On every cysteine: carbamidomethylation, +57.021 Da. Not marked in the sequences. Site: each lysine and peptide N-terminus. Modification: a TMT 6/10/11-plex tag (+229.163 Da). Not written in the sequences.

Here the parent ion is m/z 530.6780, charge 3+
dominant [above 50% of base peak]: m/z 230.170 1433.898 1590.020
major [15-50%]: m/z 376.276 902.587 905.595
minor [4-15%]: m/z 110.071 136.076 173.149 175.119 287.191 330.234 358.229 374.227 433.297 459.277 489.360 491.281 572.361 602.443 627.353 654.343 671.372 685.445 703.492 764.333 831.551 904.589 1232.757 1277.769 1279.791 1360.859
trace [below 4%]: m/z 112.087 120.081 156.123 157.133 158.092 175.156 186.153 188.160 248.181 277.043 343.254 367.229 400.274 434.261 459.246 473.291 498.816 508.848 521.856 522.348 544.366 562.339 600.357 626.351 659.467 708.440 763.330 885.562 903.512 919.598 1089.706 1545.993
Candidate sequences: {"GLTGIKGEK": 0.90}
Chemical formula: C63[13C]12H131N14[15N]3O19 | Share of listed intensity explained: 34% | Protein: Collagen alpha-1(XIV) chain (COL14A1, Q05707) | Location: 1693-1701 | Taxon: Homo sapiens | Neutral mass: 1589.012 Da | Order not fixed by the main ion series: G4-I5, G7-E8
Fragment ions:
y1 +K: 376.276
y3 +GE: 562.339
y4 +K: 919.598
y6 +GI: 1089.706
b1 +G: 287.191
b2 +L: 400.274
precursor: 1590.020
intact tag: 230.170

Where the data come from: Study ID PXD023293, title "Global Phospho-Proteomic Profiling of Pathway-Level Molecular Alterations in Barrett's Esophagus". The biological material was derived from Homo sapiens. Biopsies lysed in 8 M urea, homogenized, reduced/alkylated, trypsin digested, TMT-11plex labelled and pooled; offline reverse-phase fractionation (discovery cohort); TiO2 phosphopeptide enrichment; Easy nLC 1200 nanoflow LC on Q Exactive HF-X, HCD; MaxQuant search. For digestion, trypsin was used. Spectra were acquired on Q Exactive HF-X. Note that fragments of known charge are reported as if singly charged.